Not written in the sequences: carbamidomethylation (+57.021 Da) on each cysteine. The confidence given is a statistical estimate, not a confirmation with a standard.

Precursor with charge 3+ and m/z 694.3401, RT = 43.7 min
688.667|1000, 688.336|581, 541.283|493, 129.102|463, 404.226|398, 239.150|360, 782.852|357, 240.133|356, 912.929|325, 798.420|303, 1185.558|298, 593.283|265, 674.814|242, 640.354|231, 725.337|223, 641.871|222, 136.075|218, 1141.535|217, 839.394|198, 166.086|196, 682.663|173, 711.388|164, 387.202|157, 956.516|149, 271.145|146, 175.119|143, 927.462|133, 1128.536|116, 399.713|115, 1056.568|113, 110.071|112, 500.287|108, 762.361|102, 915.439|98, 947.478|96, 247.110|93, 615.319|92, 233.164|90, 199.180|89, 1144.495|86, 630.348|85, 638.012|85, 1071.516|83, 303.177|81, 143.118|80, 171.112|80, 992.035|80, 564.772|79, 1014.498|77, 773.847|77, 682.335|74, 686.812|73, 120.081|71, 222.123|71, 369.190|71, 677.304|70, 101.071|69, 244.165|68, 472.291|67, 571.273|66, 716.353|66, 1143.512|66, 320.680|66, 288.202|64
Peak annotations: 688.667 -> p-NH3+++; 688.336 -> p-H2O+++; 541.283 -> y4; 404.226 -> b3; 239.150 -> b2-H2O; 782.852 -> y15++; 240.133 -> b2-NH3; 912.929 -> y17++; 798.420 -> y7; 1185.558 -> y12; 593.283 -> y12++; 674.814 -> y13++; 640.354 -> y5; 725.337 -> y14++; 136.075 -> Imm-Y; 839.394 -> b16++; 711.388 -> y6; 387.202 -> b3-NH3; 271.145 -> y4++; 175.119 -> y1; 927.462 -> y8; 1128.536 -> y11; 399.713 -> y7++; 110.071 -> Imm-H; 500.287 -> b4-NH3; 615.319 -> b5-NH3; 1071.516 -> y10; 303.177 -> y2; 143.118 -> internal AV-CO; 171.112 -> internal AV; 564.772 -> y11++; 1014.498 -> y9; 773.847 -> y15-H2O++; 120.081 -> b2-H2O++; 677.304 -> b13-NH3++; 101.071 -> a1; 716.353 -> b6-NH3; 320.680 -> y5++
ID: QKFIDTYGGGSESAVHTQR - 0.99
Mods: none; Elemental formula: C89H137N27O31; Calculated monoisotopic mass: 2079.9974 Da; Error: +0.5 ppm; Explained intensity: 72%; Backbone bonds with an ion: 17 of 18; Protein match: DNA gyrase subunit B (gyrB, A0A3E4KPK4); Residues: 570-588; Measured neutral mass: 2079.998 Da; Order not fixed by the main ion series: Q1-K2

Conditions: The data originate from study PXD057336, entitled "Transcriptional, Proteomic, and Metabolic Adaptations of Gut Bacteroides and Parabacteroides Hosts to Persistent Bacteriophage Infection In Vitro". Enzyme used for proteolysis: trypsin. Fragmentation by HCD; spectra measured on Orbitrap Exploris 480.